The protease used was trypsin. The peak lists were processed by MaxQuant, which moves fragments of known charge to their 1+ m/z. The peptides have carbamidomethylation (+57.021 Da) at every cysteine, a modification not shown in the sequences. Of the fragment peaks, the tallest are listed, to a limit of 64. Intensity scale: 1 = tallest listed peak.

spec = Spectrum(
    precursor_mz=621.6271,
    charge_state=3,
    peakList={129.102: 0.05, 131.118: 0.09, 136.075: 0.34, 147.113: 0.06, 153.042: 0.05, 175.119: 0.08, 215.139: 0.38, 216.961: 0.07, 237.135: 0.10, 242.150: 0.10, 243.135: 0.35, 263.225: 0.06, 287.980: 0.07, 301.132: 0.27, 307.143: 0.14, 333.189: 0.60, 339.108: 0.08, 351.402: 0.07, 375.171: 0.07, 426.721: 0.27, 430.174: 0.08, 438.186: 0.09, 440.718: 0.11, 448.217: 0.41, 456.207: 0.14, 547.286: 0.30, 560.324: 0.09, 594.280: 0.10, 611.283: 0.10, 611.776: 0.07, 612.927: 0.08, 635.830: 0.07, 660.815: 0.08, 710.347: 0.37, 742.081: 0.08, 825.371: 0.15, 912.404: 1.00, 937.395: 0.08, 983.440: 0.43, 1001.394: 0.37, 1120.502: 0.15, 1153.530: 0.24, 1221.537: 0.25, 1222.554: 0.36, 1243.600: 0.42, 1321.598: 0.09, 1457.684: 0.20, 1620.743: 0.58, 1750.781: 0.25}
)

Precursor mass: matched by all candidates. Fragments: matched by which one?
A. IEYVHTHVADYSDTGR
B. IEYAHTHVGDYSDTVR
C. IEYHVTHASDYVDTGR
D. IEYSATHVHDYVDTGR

Option C, IEYHVTHASDYVDTGR. The b and y ions that match come to 11 for A, 5 for B, 17 for C and 10 for D.

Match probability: 0.99
Peak identities:
175.119: y1
333.189: y3
448.217: y4
547.286: y5
710.347: y6
825.371: y7
912.404: y8
983.440: y9
1120.502: y10
1221.537: y11
611.283: y11²⁺
660.815: y12²⁺
1457.684: y13
1620.743: y14
243.135: b2
440.718: b7²⁺
1153.530: b10
215.139: a2
237.135: HV internal
301.132: YH internal
430.174: EYH internal
136.075: Imm-Y